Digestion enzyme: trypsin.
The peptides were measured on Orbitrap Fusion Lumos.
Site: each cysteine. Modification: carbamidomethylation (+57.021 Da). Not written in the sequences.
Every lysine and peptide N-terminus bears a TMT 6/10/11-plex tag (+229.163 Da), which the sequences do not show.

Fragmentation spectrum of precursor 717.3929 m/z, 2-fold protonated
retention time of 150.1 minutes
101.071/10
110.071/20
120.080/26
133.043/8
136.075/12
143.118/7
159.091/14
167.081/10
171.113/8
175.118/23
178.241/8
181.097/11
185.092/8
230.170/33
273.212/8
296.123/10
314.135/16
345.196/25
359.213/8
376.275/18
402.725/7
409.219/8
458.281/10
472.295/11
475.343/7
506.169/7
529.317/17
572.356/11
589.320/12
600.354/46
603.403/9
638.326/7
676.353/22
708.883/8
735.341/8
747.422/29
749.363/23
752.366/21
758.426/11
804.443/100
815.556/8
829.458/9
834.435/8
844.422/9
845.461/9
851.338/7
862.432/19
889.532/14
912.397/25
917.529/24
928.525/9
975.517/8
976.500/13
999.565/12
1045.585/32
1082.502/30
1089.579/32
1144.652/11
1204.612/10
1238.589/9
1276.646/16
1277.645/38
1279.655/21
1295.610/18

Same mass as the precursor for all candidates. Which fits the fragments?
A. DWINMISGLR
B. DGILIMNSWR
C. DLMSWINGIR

(C)
Matching b and y ions: 3 for A, 3 for B and 11 for C.

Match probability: 0.99
Identified fragments:
175.118  y1+
572.356  y5+
758.426  y6+
845.461  y7+
976.500  y8+
345.196  b1+
458.281  b2+
589.320  b3+
676.353  b4+
862.432  b5+
975.517  b6+
844.422  b5-H2O+
834.435  a5+
708.883  precursor-NH3++
159.091  imm W
230.170  tag ion